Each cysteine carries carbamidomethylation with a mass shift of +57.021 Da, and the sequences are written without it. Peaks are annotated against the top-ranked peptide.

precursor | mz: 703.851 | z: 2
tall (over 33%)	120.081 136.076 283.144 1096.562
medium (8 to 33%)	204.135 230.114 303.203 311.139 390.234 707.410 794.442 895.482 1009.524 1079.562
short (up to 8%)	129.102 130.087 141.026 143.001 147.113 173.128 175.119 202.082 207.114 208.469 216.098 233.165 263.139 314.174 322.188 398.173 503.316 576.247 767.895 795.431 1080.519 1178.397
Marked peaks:
mz,ion
147.113,y1
204.135,y2
303.203,y3
390.234,y4
503.316,y5
707.410,y7
794.442,y8
895.482,y9
1009.524,y10
1096.562,y11
311.139,b2
398.173,b3
129.102,y1-H2O
130.087,y1-NH3
283.144,a2
202.082,internal SN
216.098,internal NT
120.081,F immonium
136.076,Y immonium
Shortlist:
1. YFSNTSGFLSVGK | 99%
PTMs: none; Chemical formula: C65H95N15O20; Intensity explained: 87%; Precursor neutral mass: 1405.687 Da

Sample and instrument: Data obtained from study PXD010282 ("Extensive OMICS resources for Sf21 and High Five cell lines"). Species listed for the study: Spodoptera frugiperda and Trichoplusia ni. The sample: strain: High Five; material: cells; extract: tryptic peptides, high pH reversed-phase prefractionated; method: MaxQuant Andromeda peak list, HCD FTMS. Digestion was done with trypsin. Note that fragments of known charge are reported as if singly charged.